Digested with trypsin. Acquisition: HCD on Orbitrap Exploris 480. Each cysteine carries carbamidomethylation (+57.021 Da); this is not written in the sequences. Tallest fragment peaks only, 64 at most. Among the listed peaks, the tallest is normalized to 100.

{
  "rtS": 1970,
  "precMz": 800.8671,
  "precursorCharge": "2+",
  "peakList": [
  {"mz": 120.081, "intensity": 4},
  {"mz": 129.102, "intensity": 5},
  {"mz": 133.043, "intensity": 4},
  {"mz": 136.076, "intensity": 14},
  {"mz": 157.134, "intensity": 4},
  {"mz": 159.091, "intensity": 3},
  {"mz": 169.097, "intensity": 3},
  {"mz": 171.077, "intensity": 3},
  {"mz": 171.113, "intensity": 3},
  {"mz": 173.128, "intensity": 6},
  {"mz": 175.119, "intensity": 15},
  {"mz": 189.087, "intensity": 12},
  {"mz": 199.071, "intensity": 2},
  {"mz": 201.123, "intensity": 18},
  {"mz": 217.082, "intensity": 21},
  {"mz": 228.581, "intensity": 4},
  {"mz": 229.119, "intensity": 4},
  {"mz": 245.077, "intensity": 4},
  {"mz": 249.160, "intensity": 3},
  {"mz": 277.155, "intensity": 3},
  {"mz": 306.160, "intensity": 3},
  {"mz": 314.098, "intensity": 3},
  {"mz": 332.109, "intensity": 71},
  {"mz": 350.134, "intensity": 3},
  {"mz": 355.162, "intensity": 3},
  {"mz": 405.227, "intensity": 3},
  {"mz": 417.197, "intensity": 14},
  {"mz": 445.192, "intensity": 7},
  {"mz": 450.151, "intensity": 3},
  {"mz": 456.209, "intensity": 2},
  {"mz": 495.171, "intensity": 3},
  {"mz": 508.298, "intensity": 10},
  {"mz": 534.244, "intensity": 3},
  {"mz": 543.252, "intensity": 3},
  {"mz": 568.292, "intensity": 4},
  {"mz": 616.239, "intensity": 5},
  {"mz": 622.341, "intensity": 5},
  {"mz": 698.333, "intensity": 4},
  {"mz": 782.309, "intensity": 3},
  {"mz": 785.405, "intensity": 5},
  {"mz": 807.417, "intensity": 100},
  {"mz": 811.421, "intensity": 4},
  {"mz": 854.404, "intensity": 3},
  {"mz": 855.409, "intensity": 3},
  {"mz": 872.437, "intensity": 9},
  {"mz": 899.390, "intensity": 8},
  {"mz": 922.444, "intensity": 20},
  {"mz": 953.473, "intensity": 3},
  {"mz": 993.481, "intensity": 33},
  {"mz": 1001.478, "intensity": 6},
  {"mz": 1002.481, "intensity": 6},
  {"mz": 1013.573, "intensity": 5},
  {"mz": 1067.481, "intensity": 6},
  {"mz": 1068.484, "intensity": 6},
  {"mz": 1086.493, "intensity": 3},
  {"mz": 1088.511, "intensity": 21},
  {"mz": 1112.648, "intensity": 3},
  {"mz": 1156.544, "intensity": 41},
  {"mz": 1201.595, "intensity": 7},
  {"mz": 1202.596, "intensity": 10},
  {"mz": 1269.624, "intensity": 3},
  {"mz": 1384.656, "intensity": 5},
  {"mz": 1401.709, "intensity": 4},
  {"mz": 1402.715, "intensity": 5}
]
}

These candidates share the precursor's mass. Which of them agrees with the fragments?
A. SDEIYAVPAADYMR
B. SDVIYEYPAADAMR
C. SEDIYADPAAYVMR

Which one? C, SEDIYADPAAYVMR.

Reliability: secure, 99%
Peak annotations:
y_7 807.42
b_3 332.11
y_10 1156.54
y_9 993.48
b_2 217.08
y_8 922.44
int DI-28 201.12
y_1 175.12
imm Y 136.08
a_4 417.20
a_2 189.09
b_4 445.19
y_12 1384.66
int ED 245.08
int DI 229.12
y_4 568.29
y_11 1269.62
b_3-18 314.10
int PA 169.10
int ADPA 355.16
int IY-28 249.16
int YAD 350.13
y_2 306.16
int IY 277.16
y_3 405.23
b_2-18 199.07
Probably mixed in: TPEQCPSVVSLLSESYNPHVR (3+), giving b_4 456.21, y_4 508.30, b_5 616.24, y_5 622.34, y_6 785.41, y_7 872.44, b_8 899.39, y_8 1001.48, y_9 1088.51, y_10 1201.60, y_12 1401.71